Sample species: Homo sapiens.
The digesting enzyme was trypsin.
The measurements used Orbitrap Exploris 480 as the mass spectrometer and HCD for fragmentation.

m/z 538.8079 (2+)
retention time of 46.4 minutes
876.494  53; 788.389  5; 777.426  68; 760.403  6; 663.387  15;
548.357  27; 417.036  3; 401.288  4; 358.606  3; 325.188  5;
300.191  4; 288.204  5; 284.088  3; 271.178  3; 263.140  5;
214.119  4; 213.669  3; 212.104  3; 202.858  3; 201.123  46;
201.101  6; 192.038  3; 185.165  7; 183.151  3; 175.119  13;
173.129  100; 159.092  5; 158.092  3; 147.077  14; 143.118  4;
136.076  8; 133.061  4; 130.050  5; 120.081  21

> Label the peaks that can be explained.
Imm-F 120.081
y1-NH3 158.092
a2 173.129
y1 175.119
b2 201.123
int VN 214.119
y2-NH3 271.178
y2 288.204
b3 300.191
y3 401.288
y4 548.357
y5 663.387
y6-NH3 760.403
y6 777.426
y7 876.494

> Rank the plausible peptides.
SLVNDFIIR
Conf.: 98%

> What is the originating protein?
Pancreatic secretory granule membrane major glycoprotein GP2 (GP2, P55259), residues 302 to 310 (shared; other genes: 1).

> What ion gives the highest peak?
m/z 173.129: a2, the first 2 residues (SL), charge 1+, minus CO.

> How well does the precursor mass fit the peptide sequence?
The m/z calculates to 538.8086, so the error is -1.3 ppm.

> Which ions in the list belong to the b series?
b2 and b3.